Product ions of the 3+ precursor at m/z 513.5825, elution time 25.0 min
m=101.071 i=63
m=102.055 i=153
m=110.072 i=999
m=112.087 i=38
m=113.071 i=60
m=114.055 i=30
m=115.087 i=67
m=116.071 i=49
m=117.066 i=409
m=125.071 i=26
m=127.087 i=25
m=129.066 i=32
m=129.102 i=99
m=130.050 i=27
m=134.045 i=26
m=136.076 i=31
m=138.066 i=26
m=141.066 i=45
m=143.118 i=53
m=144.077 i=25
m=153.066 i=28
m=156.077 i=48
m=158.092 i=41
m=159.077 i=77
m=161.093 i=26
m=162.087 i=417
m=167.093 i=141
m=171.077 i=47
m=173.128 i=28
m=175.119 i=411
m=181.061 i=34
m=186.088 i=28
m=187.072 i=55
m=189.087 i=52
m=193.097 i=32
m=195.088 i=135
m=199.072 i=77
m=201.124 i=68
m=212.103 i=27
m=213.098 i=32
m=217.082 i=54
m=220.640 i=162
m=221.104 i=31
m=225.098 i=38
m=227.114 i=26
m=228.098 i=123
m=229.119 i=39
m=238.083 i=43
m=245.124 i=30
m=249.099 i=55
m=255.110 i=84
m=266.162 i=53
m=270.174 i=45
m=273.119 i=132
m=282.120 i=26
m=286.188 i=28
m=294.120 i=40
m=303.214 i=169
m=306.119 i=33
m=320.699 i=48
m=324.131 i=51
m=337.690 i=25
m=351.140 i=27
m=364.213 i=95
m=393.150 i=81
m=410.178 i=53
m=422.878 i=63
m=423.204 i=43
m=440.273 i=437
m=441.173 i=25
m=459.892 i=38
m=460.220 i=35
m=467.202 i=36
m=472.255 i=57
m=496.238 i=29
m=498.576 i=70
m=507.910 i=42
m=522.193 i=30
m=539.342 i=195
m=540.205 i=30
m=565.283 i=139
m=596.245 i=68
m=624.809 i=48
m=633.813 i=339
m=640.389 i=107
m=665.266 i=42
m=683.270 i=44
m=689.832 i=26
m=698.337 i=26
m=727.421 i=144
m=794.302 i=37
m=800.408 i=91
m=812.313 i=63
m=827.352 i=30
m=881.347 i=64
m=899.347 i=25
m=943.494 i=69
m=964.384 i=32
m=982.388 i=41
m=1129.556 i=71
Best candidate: (+57.02)-SQHGESESTVHKR
Confidence: fair
Observed mass: 1537.726 Da
Interpreted peaks:
110.072: immonium H
440.273: y3
175.119: y1
117.066: a1
633.813: y11 2+
539.342: y4
303.214: y2
220.640: y3 2+
102.055: immonium E
727.421: y6
167.093: int. HG-CO
565.283: y10 2+
195.088: int. HG
273.119: b2
640.389: y5
364.213: y6 2+
255.110: b2-H2O
393.150: b3-NH3
159.077: int. GE-CO
199.072: int. ES-H2O
1129.556: y10
943.494: y8
201.124: int. TV
596.245: b5
881.347: b8-H2O
101.071: immonium Q
812.313: b7
422.878: y11 3+
472.255: y8 2+
187.072: int. GE
217.082: int. ES
266.162: int. HK
410.178: b3
189.087: int. ST
324.131: int. HGE
624.809: y11-H2O 2+
320.699: y5 2+
171.077: int. ST-H2O
270.174: y4 2+
683.270: b6
665.266: b6-H2O
507.910: precursor-NH3 3+
158.092: y1-NH3
982.388: b9-H2O
112.087: immonium R-NH3
225.098: b4-H2O 2+
794.302: b7-H2O
467.202: b4
306.119: int. HGE-H2O
245.124: a2
173.128: int. TV-CO
286.188: y2-NH3
161.093: int. ST-CO
899.347: b8
441.173: b8-H2O 2+

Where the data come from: The origin of the sample is Homo sapiens. Conditions of this sample: material: skin stratum corneum (tape strip); clinical group: normal skin. Cleavage enzyme: trypsin. The mass spectrometer used was Q Exactive, with HCD as the fragmentation method.